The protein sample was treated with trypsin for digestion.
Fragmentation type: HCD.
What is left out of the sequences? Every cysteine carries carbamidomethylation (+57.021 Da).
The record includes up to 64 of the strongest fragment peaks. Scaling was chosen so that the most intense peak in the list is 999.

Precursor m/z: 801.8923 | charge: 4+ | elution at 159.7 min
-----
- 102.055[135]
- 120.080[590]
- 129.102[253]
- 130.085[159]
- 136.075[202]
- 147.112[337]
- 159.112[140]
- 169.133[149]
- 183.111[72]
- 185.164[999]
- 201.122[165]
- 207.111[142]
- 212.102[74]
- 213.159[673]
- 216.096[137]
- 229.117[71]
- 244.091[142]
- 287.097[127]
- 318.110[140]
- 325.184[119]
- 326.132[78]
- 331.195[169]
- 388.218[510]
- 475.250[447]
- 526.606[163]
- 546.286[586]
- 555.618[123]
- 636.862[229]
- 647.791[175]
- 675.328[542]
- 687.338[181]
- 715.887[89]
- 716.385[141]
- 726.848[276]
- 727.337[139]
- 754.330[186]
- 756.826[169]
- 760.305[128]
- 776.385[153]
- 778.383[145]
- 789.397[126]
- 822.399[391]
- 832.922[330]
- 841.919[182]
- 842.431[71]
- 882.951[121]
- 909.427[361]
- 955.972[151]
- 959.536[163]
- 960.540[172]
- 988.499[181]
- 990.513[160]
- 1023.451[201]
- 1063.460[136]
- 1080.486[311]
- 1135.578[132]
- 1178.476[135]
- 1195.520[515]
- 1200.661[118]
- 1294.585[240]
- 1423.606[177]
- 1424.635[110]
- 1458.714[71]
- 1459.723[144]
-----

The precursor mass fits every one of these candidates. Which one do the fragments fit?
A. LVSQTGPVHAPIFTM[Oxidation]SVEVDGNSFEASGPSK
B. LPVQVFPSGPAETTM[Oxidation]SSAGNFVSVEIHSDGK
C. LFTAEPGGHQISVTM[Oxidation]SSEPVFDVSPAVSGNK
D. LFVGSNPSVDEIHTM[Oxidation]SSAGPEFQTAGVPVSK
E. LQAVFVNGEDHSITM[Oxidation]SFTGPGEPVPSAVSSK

Candidate A.

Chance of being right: 0.99
Fragment annotation: 102.055: Imm-E, 120.080: Imm-F, 129.102: y(1)-18, 130.085: y(1)-17, 147.112: y(1), 185.164: a(2), 201.122: int. VE-28, 213.159: b(2), 216.096: int. SQ, 229.117: int. VE, 287.097: int. DGN, 331.195: y(3), 388.218: y(4), 475.250: y(5), 546.286: y(6), 647.791: y(13)(2+), 675.328: y(7), 715.887: b(14)-18(2+), 716.385: b(14)-17(2+), 789.397: b(15)-18(2+), 822.399: y(8), 832.922: b(16)-18(2+), 841.919: b(16)(2+), 882.951: b(17)-17(2+), 909.427: y(9), 955.972: b(18)(2+), 1063.460: y(11)-17, 1080.486: y(11), 1178.476: y(12)-17, 1195.520: y(12), 1200.661: b(12), 1294.585: y(13)